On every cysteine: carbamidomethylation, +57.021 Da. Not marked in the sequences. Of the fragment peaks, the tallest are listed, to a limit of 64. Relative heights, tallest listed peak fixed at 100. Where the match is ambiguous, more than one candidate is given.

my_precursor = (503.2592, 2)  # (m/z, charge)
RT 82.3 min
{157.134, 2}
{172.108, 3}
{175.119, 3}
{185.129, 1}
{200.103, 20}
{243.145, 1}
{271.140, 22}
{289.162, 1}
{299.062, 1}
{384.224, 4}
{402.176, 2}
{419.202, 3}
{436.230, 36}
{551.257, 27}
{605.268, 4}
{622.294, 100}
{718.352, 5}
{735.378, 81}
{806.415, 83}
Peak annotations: 157.134 = int(AL-CO), 172.108 = a(2), 175.119 = y(1), 185.129 = int(AL), 200.103 = b(2), 243.145 = a(3), 271.140 = b(3), 289.162 = y(2), 384.224 = b(4), 419.202 = y(3)-NH3, 436.230 = y(3), 551.257 = y(4), 605.268 = y(5)-NH3, 622.294 = y(5), 718.352 = y(6)-NH3, 735.378 = y(6), 806.415 = y(7)
Best hit: (carb)-GVALADFNR
Est. probability: 85%
Could also be: something else - 15%
Mods: carbamylation on the N-terminus
Molecular formula: C43H68N14O14
Calculated monoisotopic mass: 1004.5039 Da
Precursor error: -0.1 ppm
Backbone bonds with an ion: 7 of 8
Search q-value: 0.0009
Source protein: Cartilage acidic protein 1 (CRTAC1, Q9NQ79)
Location: 294-302
Taxon: Homo sapiens
Precursor neutral mass: 1004.504 Da

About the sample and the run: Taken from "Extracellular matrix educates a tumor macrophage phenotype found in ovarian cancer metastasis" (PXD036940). Sample organism: Homo sapiens. Recorded for this sample: clinical group: ovarian cancer metastasis; extract: ECM enrichment, urea solubilization, trypsin digest. Protein cleavage by trypsin. The measurements were made on Q Exactive.